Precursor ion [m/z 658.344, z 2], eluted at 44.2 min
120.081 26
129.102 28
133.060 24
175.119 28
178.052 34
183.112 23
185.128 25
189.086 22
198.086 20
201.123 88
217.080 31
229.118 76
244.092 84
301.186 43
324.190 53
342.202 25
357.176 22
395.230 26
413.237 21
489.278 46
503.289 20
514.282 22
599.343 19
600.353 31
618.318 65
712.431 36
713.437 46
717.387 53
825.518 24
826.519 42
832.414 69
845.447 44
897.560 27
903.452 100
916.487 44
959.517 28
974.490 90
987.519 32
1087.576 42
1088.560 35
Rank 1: EVLAADVEGGSLR, very strong, 99%
Mods: none
Formula: C55H94N16O21
Monoisotopic mass: 1314.6779 Da
Matched intensity: 57%
Cleavages seen: 8 of 12
Measured neutral mass: 1314.673 Da
Order taken from the database: E1-V2, G9-L12
Ions assigned: 175.119 -> y1, 489.278 -> y5, 618.318 -> y6, 717.387 -> y7, 832.414 -> y8, 903.452 -> y9, 974.490 -> y10, 1087.576 -> y11, 229.118 -> b2, 342.202 -> b3, 413.237 -> b4, 324.190 -> b3-18, 395.230 -> b4-18, 201.123 -> a2, 185.128 -> internal-LA, 244.092 -> internal-EGG, 357.176 -> internal-AADV

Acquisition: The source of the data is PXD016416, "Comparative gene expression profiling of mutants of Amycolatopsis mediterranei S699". This sample is of Amycolatopsis mediterranei S699 origin. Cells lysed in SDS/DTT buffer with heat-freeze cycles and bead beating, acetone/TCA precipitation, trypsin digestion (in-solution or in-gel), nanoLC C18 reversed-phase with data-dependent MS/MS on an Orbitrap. The sample: material: cells. The digestion used trypsin. The data come from Q Exactive.